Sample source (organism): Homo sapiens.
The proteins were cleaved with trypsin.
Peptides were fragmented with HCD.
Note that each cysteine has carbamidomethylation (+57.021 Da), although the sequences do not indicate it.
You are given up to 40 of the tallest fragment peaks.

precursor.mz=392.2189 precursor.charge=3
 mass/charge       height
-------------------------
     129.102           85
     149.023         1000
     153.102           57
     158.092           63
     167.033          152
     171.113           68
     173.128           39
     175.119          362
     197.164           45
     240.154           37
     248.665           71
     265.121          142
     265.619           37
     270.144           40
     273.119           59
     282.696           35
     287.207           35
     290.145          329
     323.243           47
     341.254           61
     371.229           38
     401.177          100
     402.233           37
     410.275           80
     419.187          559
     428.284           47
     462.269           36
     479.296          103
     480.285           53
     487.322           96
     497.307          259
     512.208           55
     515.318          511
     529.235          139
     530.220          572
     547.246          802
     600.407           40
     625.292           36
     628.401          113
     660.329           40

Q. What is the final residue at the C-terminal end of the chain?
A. R = arginine.

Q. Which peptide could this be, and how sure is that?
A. KVISSLQEDR 99%

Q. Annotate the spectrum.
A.
158.092  y1-17
175.119  y1
265.121  y4-18(2+)
273.119  y2-17
290.145  y2
323.243  b3-18
341.254  b3
401.177  y3-18
410.275  b4-18
419.187  y3
428.284  b4
487.322  a5
497.307  b5-18
515.318  b5
529.235  y4-18
530.220  y4-17
547.246  y4
600.407  a6
628.401  b6
660.329  y5

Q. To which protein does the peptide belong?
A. High affinity immunoglobulin gamma Fc receptor I (FCGR1A, P12314), residues 336 to 345 (not unique: other genes encoding it, 1).